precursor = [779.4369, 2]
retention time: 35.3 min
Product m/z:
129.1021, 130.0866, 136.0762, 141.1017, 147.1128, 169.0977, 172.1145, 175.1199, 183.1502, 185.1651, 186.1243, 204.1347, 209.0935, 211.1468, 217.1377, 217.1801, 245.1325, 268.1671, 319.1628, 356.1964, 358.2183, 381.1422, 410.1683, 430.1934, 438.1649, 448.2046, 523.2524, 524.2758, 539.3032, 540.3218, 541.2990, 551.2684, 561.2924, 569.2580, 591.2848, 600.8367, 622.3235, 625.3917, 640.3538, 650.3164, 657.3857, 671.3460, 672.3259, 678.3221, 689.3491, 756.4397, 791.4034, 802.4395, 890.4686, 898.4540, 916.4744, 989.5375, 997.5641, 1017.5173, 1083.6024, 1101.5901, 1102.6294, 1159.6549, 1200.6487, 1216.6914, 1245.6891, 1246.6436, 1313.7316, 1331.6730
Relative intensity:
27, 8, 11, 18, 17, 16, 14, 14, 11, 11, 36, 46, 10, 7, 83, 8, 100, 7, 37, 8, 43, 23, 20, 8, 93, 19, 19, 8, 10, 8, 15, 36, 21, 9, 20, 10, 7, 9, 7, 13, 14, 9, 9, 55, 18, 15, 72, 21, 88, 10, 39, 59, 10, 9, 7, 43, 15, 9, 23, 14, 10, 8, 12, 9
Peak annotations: {"y1-H2O": 129.10, "y1-NH3": 130.09, "y1": 147.11, "y2-H2O": 186.12, "y2": 204.13, "a2": 217.14, "b2": 245.13, "y3": 319.16, "internal NIQ": 356.20, "b3": 358.22, "y4-H2O": 430.19, "y4": 448.20, "y5": 561.29, "y10++": 600.84, "y11++": 657.39, "y6-H2O": 671.35, "y6-NH3": 672.33, "y6": 689.35, "b6": 756.44, "y7": 802.44, "y8-H2O": 898.45, "y8": 916.47, "y9": 1101.59, "y10": 1200.65, "y11": 1313.73}
Hits:
1. MLLVK(cam)NIQLEDGK - very likely, 90%
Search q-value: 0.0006
Species: Mus musculus
Neutral mass: 1556.859 Da
Order taken from the database: M1-L2

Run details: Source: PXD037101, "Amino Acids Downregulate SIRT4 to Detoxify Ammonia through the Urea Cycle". Organism of origin: Mus musculus. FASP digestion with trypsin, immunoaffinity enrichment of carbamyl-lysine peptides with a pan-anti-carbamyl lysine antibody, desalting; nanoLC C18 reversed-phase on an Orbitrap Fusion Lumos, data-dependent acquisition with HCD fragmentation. Conditions of this sample: material: liver; extract: carbamyl-lysine peptide immunoenrichment. The digesting enzyme was trypsin. Run on Orbitrap Fusion Lumos, fragmented with HCD.